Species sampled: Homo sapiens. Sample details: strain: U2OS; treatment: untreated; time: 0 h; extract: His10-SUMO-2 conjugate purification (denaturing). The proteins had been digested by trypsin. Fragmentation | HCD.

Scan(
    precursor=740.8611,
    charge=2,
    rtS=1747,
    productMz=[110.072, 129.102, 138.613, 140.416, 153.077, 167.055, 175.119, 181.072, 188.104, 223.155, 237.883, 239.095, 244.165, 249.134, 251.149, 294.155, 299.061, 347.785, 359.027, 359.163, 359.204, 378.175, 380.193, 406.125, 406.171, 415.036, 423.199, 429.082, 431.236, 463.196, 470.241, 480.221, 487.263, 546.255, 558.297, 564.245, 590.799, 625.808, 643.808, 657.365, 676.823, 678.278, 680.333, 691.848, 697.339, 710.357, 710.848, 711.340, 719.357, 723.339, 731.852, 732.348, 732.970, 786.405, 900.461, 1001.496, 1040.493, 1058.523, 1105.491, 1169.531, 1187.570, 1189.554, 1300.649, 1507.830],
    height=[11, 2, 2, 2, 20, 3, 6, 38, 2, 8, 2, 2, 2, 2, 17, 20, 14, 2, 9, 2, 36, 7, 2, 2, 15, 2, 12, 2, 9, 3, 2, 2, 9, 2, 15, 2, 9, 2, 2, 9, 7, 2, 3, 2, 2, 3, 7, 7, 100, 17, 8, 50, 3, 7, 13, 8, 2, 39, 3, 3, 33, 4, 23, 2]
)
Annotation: [(732.348, "prec-NH3 2+"), (1058.523, "y(10)"), (181.072, "b(1)"), (359.204, "y(3)"), (1187.570, "y(11)"), (1300.649, "y(12)"), (294.155, "b(2)"), (153.077, "a(1)"), (558.297, "y(5)"), (900.461, "y(8)"), (423.199, "b(3)"), (110.072, "imm H"), (657.365, "y(6)"), (487.263, "y(4)"), (1001.496, "y(9)"), (731.852, "prec-H2O 2+"), (786.405, "y(7)"), (175.119, "y(1)"), (1105.491, "b(10)-NH3"), (480.221, "b(4)"), (678.278, "b(6)-NH3"), (470.241, "y(4)-NH3")]
Ranked matches:
1. (carb)-HLEGTNEVAQPSR | 99%
Monoisotopic mass: 1479.7066 Da; Mass error: +0.7 ppm; From protein: E3 ubiquitin-protein ligase Topors (TOPORS, Q9NS56); Protein positions: 802-814; Species: Homo sapiens; Measured neutral mass: 1479.708 Da; Stretches of unproven order: P11-S12